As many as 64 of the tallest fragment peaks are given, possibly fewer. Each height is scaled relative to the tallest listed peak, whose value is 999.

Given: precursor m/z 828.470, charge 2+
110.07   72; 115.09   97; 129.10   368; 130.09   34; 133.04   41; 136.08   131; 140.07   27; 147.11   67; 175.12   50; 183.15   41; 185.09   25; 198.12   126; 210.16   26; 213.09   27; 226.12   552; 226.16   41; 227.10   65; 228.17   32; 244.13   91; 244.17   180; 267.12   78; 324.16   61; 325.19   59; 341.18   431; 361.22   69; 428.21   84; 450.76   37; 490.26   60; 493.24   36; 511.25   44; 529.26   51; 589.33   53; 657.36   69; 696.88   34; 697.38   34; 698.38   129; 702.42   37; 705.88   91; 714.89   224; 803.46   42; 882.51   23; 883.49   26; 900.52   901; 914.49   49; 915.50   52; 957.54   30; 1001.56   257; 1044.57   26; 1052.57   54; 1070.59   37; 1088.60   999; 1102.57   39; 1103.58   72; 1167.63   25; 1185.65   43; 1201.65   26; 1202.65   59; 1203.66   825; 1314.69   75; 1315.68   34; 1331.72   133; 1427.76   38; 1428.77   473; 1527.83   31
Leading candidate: unknown

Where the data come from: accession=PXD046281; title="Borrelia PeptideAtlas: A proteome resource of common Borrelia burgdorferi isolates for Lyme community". The biological source of the sample is Borreliella burgdorferi. Sample details: run type: fraction series; strain: B31-5A4; extract: total proteome, high pH reversed-phase fractionation; fraction: fraction 9.